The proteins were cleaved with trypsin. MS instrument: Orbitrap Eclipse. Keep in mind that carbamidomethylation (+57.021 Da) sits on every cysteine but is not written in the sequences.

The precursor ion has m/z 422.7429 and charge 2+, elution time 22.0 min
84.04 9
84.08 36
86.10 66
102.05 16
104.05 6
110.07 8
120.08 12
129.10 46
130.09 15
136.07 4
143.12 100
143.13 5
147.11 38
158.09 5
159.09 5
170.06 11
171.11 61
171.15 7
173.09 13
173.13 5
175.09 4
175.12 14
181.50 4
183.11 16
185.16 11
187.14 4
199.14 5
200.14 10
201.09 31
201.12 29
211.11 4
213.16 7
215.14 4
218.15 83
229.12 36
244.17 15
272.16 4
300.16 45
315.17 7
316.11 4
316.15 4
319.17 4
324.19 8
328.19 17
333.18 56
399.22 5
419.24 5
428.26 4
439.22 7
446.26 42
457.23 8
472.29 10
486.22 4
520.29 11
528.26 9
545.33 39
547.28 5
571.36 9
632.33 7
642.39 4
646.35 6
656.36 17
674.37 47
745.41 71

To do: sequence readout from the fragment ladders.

With a charge of 2+, the precursor at m/z 422.7429 amounts to 843.471 Da as a neutral molecule.

With water plus a proton (19.018) as the starting point, the y ladder from the C-terminus reads:
y1 147.11: +128.09 = K
y2 218.15: +71.04 = A
y3 333.18: +115.03 = D
y4 446.26: +113.08 = L/I
y5 545.33: +99.07 = V
y6 674.37: +129.04 = E
y7 745.41: +71.04 = A
From: last y ion; to: whole peptide (MH+); difference: 99.07 = V

b-ion ladder, read starting at the N-terminus, from a single proton (1.007):
b2 171.11: +170.10 = a gap, perhaps A + V, or G + L/I
b3 300.16: +129.05 = E
b4 399.22: +99.06 = V

So the match is VAEVLDAK, and its mass works out to 843.470 Da. The mass differences alone cannot distinguish L from I.

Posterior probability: 99%
What each peak is: 147.11 is y1, 218.15 is y2, 333.18 is y3, 446.26 is y4, 545.33 is y5, 674.37 is y6, 745.41 is y7, 171.11 is b2, 300.16 is b3, 399.22 is b4, 129.10 is y1-H2O, 130.09 is y1-NH3, 200.14 is y2-H2O, 201.12 is y2-NH3, 315.17 is y3-H2O, 316.15 is y3-NH3, 656.36 is y6-H2O, 143.12 is a2, 272.16 is a3, 173.09 is internal AE-CO, 185.16 is internal VL-CO, 201.09 is internal AE, 211.11 is internal EV-H2O, 213.16 is internal VL, 229.12 is internal EV, 328.19 is internal VLD, 457.23 is internal EVLD, 84.04 is E-H2O immonium, 84.08 is K-NH3 immonium, 86.10 is L/I immonium, 102.05 is E immonium